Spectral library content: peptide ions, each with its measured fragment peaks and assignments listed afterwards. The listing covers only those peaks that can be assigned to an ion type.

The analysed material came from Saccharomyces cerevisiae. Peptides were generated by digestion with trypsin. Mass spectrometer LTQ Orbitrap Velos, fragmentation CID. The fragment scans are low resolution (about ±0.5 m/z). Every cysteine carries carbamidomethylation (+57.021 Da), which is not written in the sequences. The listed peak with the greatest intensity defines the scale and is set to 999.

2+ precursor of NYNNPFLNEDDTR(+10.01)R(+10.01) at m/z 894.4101
> 452.36: 936 y3
> 489.31: 276 b4-NH3
> 567.39: 601 y4
> 586.35: 288 b5-NH3
> 642.08: 999 y10++
> 682.50: 325 y5
> 733.56: 311 b6-NH3
> 828.61: 302 y13-H2O++
Reliability: very strong

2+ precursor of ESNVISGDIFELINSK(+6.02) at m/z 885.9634
> 313.32: 131 b3-H2O
> 331.20: 70 b3
> 354.31: 212 y3
> 402.32: 97 a4
> 412.29: 227 b4-H2O
> 430.28: 198 b4
> 467.35: 132 y4
> 515.28: 43 a5
> 525.29: 135 b5-H2O
> 543.31: 143 b5
> 580.40: 165 y5
> 612.34: 65 b6-H2O
> 630.41: 53 b6
> 709.54: 190 y6
> 856.62: 395 y7
> 857.61: 90 y7 iso1
> 915.57: 44 b9
> 969.67: 94 y8
> 1062.59: 54 b10
> 1084.74: 100 y9
> 1141.66: 459 y10
> 1142.65: 135 y10 iso1
> 1191.67: 44 b11
> 1228.70: 999 y11
> 1229.69: 390 y11 iso1
> 1304.66: 61 b12
> 1341.79: 489 y12
> 1342.78: 211 y12 iso1
> 1417.74: 99 b13
> 1418.72: 45 b13 iso1
Reliability: very strong

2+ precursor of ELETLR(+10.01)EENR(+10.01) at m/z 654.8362
> 215.16: 128 a2
> 281.24: 91 y2-H2O
> 282.23: 271 y2-NH3
> 299.25: 999 y2
> 410.32: 92 y3-H2O
> 428.34: 237 y3
> 455.32: 119 b4-H2O
> 469.21: 404 y7++
> 533.90: 78 y8++
> 539.28: 237 y4-H2O
> 557.31: 347 y4
> 590.46: 669 y9++
> 705.47: 297 y5-H2O
> 752.63: 81 b6
> 881.56: 168 b7
> 982.63: 91 a8
> 992.61: 260 b8-H2O
> 993.63: 110 b8-H2O iso1
> 1010.61: 410 b8
> 1011.63: 180 b8 iso1
> 1048.62: 111 y8-H2O
> 1124.62: 116 b9
Reliability: very strong